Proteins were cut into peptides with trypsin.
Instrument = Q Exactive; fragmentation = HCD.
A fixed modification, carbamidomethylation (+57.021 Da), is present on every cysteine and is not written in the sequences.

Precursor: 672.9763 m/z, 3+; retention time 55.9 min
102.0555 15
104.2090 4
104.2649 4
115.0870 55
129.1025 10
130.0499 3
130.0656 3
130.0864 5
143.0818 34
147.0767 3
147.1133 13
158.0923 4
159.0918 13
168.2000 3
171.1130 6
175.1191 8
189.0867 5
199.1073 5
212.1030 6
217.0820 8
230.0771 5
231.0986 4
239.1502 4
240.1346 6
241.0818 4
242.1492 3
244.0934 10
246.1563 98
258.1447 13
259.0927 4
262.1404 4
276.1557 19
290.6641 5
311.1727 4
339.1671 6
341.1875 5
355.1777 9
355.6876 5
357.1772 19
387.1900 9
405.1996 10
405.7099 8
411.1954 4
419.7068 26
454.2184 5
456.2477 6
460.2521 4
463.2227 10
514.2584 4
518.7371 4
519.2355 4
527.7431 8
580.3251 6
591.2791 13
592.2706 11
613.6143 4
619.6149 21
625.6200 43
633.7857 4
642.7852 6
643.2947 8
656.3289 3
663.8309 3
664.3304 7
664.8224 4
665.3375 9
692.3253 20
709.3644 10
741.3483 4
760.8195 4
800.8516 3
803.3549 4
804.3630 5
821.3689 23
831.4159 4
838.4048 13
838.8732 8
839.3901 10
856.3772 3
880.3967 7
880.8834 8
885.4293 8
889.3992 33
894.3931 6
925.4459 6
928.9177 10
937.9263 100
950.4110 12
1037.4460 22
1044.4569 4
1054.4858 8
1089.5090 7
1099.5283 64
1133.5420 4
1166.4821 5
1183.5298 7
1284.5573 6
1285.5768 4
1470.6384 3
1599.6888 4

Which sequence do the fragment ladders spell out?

Precursor m/z 672.9763 at 3+ works out to 2015.907 Da neutral mass.

Take water plus a proton (19.018) as the start and read the y series from the C-terminus:
y1 147.1133: +128.0955 = K
y2 276.1557: +129.0424 = E
y3 405.1996: +129.0439 = E
y4 591.2791: +186.0795 = W
y5 692.3253: +101.0462 = T
y6 821.3689: +129.0436 = E
y7 950.4110: +129.0421 = E
y8 1037.4460: +87.0350 = S
y9 1166.4821: +129.0361 = E
From the final y ion to the full peptide (MH+): 850.43 = a gap (residues unknown)

b ions, from the N-terminus, starting at a proton (1.007):
b2 143.0818: +142.0745 = a mass that would fit A + A
b3 240.1346: +97.0528 = P

b 240.1346 plus y 1166.4821 differs from the neutral mass plus two protons by 611.30 = a gap (residues unknown)

From these steps alone: [gap 142.0745]P[gap 611.30]ESEETWEEK.

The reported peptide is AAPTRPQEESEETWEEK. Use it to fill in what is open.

142.0745 Da is AA, whose residues add up to 142.074.
611.30 Da is TRPQE, whose residues add up to 611.303.
Its calculated mass is 2015.907 Da, and the precursor gives 2015.907.

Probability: 99%
Identified fragments: 147.1133 is y1, 276.1557 is y2, 405.1996 is y3, 591.2791 is y4, 692.3253 is y5, 821.3689 is y6, 950.4110 is y7, 1037.4460 is y8, 1166.4821 is y9, 760.8195 is y12++, 838.8732 is y13++, 889.3992 is y14++, 937.9263 is y15++, 625.6200 is y15+++, 143.0818 is b2, 240.1346 is b3, 129.1025 is y1-H2O, 130.0864 is y1-NH3, 258.1447 is y2-H2O, 387.1900 is y3-H2O, 803.3549 is y6-H2O, 880.3967 is y14-H2O++, 880.8834 is y14-NH3++, 928.9177 is y15-H2O++, 115.0870 is a2, 171.1130 is int. PT-CO, 189.0867 is int. ES-CO, 199.1073 is int. PT, 217.0820 is int. ES, 231.0986 is int. ET, 241.0818 is int. EE-H2O, 259.0927 is int. EE, 580.3251 is int. PTRPQ, 709.3644 is int. PTRPQE, 102.0555 is imm(E), 159.0918 is imm(W)